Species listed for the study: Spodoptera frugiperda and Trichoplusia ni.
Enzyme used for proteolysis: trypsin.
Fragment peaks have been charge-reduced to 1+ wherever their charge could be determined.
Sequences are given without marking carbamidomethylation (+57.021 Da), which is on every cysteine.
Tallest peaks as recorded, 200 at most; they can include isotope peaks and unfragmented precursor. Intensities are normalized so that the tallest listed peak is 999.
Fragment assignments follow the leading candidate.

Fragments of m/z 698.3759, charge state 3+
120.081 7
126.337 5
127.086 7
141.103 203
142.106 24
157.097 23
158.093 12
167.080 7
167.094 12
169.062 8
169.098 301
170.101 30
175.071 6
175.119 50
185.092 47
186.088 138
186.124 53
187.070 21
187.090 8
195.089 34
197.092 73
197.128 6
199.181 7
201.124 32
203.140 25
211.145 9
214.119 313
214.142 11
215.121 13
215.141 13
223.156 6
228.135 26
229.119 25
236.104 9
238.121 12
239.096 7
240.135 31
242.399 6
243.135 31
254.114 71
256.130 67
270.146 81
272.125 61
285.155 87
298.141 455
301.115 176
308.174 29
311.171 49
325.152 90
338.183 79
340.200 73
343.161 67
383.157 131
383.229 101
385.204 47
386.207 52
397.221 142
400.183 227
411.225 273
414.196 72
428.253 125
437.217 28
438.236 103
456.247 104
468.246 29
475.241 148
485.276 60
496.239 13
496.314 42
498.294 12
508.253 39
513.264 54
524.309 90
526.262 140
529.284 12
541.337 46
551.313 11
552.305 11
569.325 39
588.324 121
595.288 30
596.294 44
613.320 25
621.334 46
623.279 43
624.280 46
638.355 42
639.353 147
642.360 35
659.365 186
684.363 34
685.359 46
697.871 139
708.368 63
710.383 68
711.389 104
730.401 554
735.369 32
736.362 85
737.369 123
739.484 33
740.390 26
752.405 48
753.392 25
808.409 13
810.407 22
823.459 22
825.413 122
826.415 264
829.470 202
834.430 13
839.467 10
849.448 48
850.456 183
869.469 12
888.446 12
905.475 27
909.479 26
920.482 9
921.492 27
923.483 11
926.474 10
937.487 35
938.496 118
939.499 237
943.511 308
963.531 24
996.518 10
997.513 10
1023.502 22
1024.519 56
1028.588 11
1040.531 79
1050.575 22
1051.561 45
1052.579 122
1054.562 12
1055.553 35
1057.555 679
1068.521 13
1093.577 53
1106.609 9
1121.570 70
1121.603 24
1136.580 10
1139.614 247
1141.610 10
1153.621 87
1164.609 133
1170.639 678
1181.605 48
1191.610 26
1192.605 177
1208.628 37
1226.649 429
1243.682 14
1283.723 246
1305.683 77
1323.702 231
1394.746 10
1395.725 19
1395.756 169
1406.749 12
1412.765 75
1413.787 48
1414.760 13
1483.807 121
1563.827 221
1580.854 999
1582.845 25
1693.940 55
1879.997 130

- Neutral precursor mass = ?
  Applying (m/z − 1.00728) × 3 yields 2092.106 Da.

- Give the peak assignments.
  * 175.119 = y1 +R
* 338.183 = y2 +Y
* 475.241 = y3 +H
* 238.121 = y3^2+
* 588.324 = y4 +L
* 659.365 = y5 +A
* 730.401 = y6 +A
* 829.470 = y7 +V
* 943.511 = y8 +N
* 1057.555 = y9 +N
* 529.284 = y9^2+
* 1170.639 = y10 +L
* 1283.723 = y11 +I
* 642.360 = y11^2+
* 1412.765 = y12 +E
* 1483.807 = y13 +A
* 1580.854 = y14 +P
* 1693.940 = y15 +I
* 1879.997 = y17 +AD
* 214.119 = b2 +VN
* 285.155 = b3 +A
* 400.183 = b4 +D
* 513.264 = b5 +I
* 810.407 = b8 +PAE
* 923.483 = b9 +I
* 158.093 = y1-17
* 1040.531 = y9-17
* 1153.621 = y10-17
* 1394.746 = y12-18
* 1563.827 = y14-17
* 197.092 = b2-17
* 383.157 = b4-17
* 496.239 = b5-17
* 905.475 = b9-18
* 869.469 = b17-18^2+
* 186.124 = a2
* 485.276 = a5
* 141.103 = PA-28 internal
* 169.098 = PA internal
* 186.088 = NA internal
* 187.070 = AD internal
* 201.124 = DI-28 internal
* 211.145 = IP internal
* 215.141 = EI-28 internal
* 228.135 = LN internal
* 229.119 = DI internal
* 243.135 = EI internal
* 298.141 = PAE internal
* 301.115 = NAD internal
* 411.225 = IPAE internal
* 414.196 = NADI internal
* 524.309 = PAEIL internal
* 638.355 = PAEILN internal
* 142.106 = PA-28 internal iso1
* 170.101 = PA internal iso1
* 187.090 = NA internal iso1
* 215.121 = b2 iso1

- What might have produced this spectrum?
  VNADIPAEILNNVAALHYR
Chance of being right: 99%

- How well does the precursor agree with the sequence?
  Calculated m/z 698.3761 implies an error of -0.3 ppm.

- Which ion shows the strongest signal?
  m/z 1580.854 corresponds to y14, i.e. the last 14 residues (PAEILNNVAALHYR), charge 1+.

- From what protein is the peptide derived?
  RNA polymerase-associated protein CTR9 homolog (LOC118276253, A0A9R0DES7, Spodoptera frugiperda), residues 442 to 460 (other genes whose proteins hold it: 2).

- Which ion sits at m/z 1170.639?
  The identity of the m/z 1170.639 peak is y10: the last 10 residues (LNNVAALHYR), charge 1+.